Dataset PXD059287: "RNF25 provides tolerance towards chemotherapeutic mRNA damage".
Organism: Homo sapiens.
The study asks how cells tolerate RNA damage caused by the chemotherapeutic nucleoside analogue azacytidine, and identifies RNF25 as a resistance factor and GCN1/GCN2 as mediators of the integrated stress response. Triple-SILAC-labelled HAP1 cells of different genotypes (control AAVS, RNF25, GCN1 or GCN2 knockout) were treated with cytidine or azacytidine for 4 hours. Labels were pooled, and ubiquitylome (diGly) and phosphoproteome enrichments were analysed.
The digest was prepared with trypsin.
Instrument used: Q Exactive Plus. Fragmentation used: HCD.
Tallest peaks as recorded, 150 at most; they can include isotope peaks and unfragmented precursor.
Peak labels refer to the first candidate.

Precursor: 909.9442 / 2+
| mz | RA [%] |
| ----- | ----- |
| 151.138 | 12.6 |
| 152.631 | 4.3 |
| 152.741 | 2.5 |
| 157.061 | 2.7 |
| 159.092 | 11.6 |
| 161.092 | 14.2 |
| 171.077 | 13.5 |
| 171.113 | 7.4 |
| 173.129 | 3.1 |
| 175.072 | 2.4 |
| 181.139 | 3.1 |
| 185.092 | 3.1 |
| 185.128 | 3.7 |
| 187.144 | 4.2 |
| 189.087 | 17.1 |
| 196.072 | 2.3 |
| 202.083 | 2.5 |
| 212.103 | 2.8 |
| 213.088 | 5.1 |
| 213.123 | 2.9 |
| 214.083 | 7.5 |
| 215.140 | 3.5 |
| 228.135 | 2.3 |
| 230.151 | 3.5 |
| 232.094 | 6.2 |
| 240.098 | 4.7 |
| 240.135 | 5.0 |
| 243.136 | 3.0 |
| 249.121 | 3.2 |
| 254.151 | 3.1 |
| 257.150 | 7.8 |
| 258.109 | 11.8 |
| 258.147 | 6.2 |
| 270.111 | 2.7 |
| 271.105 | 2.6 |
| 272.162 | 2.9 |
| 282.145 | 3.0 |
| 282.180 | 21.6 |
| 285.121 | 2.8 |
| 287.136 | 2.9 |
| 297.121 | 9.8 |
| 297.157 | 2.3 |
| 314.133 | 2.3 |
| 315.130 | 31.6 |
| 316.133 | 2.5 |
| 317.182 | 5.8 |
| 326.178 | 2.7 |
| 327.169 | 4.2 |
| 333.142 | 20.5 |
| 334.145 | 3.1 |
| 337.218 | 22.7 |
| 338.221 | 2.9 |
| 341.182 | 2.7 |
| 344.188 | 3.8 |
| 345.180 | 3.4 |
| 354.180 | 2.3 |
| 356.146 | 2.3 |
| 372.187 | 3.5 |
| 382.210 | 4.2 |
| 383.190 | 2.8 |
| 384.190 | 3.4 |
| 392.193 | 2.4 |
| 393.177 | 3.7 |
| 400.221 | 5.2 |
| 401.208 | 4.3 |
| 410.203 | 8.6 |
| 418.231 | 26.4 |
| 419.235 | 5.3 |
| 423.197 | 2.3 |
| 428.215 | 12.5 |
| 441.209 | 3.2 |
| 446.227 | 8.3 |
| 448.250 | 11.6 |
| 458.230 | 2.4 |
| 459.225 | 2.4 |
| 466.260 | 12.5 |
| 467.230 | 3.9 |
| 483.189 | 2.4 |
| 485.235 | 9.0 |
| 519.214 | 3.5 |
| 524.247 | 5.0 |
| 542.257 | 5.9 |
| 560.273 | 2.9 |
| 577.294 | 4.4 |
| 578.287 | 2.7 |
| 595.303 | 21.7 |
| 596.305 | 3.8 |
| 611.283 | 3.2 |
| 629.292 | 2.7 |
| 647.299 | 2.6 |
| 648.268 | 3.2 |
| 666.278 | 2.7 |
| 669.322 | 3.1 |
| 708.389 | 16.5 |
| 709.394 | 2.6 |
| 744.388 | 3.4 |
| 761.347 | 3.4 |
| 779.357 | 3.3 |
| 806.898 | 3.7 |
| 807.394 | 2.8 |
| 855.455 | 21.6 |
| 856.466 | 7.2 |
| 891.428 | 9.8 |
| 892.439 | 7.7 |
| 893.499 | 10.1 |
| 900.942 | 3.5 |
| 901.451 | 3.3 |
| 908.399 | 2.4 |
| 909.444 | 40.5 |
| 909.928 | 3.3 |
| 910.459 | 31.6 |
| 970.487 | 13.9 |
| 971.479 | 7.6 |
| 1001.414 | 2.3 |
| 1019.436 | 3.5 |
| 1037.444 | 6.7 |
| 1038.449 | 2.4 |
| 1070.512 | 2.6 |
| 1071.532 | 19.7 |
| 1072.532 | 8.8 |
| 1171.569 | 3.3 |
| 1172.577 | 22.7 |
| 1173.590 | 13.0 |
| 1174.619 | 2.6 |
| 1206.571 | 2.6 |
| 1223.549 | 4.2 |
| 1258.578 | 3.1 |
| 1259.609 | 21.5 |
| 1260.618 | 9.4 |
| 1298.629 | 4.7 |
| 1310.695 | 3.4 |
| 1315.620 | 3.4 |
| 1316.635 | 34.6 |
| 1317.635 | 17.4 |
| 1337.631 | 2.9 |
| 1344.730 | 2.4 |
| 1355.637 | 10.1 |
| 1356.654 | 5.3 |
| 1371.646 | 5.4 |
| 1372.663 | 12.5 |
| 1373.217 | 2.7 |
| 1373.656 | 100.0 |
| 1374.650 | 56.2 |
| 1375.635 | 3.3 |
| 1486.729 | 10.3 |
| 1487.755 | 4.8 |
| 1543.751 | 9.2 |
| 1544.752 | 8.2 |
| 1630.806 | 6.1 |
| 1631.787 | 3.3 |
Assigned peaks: 151.138 -> y1, 157.061 -> internal SS-H2O, 159.092 -> imm. W, 161.092 -> a2, 171.077 -> b2-H2O, 171.113 -> internal GL, 175.072 -> internal SS, 189.087 -> b2, 202.083 -> internal GGS, 214.083 -> internal SSG-H2O, 215.140 -> internal LE-CO, 228.135 -> internal GLG, 232.094 -> internal SSG, 240.135 -> internal SGL-H2O, 243.136 -> internal LE, 258.109 -> b3-H2O, 258.147 -> internal SGL, 315.130 -> b4-H2O, 316.133 -> b4-H2O isotope, 333.142 -> b4, 334.145 -> b4 isotope, 337.218 -> y2, 338.221 -> y2 isotope, 345.180 -> internal SSGL, 418.231 -> a5, 419.235 -> a5 isotope, 428.215 -> b5-H2O, 446.227 -> b5, 448.250 -> y3-H2O, 466.260 -> y3, 485.235 -> b6-H2O, 542.257 -> b7-H2O, 560.273 -> b7, 577.294 -> y4-H2O, 578.287 -> y4-NH3, 595.303 -> y4, 596.305 -> y4 isotope, 629.292 -> b8-H2O, 647.299 -> b8, 708.389 -> y5, 709.394 -> y5 isotope, 806.898 -> y15-H2O++, 807.394 -> y15-H2O++ isotope, 855.455 -> y6, 856.466 -> y6 isotope, 900.942 -> precursor-H2O++, 901.451 -> precursor-H2O++ isotope, 970.487 -> y7, 1071.532 -> y8, 1072.532 -> y8 isotope, 1172.577 -> y9, 1206.571 -> b13-H2O, 1259.609 -> y10, 1260.618 -> y10 isotope, 1298.629 -> y11-H2O, 1316.635 -> y11, 1317.635 -> y11 isotope, 1355.637 -> y12-H2O, 1373.656 -> y12, 1374.650 -> y12 isotope, 1486.729 -> y13, 1543.751 -> y14, 1544.752 -> y14 isotope, 1630.806 -> y15
Best candidate: TSSGLGGSTTDFLEEWK[+4.0251]
ID confidence: confident
Elemental formula: C79H115[2H]4N19O30; Monoisotopic mass: 1817.8621 Da; Share of listed intensity explained: 64%; Backbone bonds with an ion: 15 of 16; Protein's organism: Homo sapiens; Measured neutral mass: 1817.874 Da